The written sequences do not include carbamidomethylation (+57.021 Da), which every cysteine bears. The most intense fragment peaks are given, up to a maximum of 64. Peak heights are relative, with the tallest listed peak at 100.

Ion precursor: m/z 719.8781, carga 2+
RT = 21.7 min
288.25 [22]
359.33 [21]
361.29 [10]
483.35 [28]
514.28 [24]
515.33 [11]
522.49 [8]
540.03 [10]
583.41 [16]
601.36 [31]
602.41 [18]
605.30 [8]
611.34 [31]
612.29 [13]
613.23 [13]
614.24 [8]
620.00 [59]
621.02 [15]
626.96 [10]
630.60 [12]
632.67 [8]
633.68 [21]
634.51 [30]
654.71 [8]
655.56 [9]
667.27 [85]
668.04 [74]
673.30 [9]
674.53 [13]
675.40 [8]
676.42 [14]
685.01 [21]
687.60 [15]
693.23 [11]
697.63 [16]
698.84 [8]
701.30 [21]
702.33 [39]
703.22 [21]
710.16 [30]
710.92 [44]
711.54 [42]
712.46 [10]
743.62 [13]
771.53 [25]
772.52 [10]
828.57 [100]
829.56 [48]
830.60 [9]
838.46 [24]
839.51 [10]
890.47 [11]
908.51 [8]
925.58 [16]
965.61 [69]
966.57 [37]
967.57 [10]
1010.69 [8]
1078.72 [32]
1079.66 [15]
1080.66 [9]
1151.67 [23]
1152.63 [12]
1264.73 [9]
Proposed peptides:
1) SLCIHGGLSPEIR - 0.99
Modified residues: only the fixed ones
Calculated mass: 1437.7398 Da
Precursor mass error: +1.3 ppm
Matched intensity: 51%
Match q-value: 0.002
From protein: Serine/threonine-protein phosphatase (LINF_340049700, A0A6L0Y088)
Species: Leishmania infantum
Observed mass: 1437.742 Da
Annotated peaks: 288.25 y2 | 514.28 y4 | 601.36 y5 | 771.53 y7 | 828.57 y8 | 965.61 y9 | 483.35 y9^2+ | 1078.72 y10 | 540.03 y10^2+ | 620.00 y11^2+ | 676.42 y12^2+ | 361.29 b3 | 611.34 b5 | 838.46 b8 | 925.58 b9 | 1151.67 b11 | 1264.73 b12 | 583.41 a5 or y5-H2O | 710.92 p-H2O^2+ | 612.29 b5 13C | 772.52 y7 13C | 829.56 y8 13C | 839.51 b8 13C | 966.57 y9 13C | 1079.66 y10 13C | 1152.63 b11 13C

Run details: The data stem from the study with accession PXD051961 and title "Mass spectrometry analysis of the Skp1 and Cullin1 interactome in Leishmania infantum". Origin (species): Leishmania infantum. Affinity purification–mass spectrometry was used to define the interactomes of the Cullin-1-RING ligase components SKP1 and CUL1 in Leishmania infantum promastigotes. Lines expressing endogenously tagged 3xmyc-mCherry::SKP1 or 3xmyc-mCherry::CUL1 (three replicates each) were immunoprecipitated with anti-myc beads and compared to the untagged parental Cas9 T7 line (two replicates) as a negative control. Recorded for this sample: material: promastigote cells; genotype: 3xmyc-mCherry::SKP1 tagged; treatment: anti-myc pull-down, bait SKP1; extract: anti-myc immunoprecipitate, on-bead tryptic digest. Protease for the digest: trypsin. Spectra were recorded on LTQ Orbitrap Velos using CID fragmentation. Fragment tolerance: 0.5 m/z.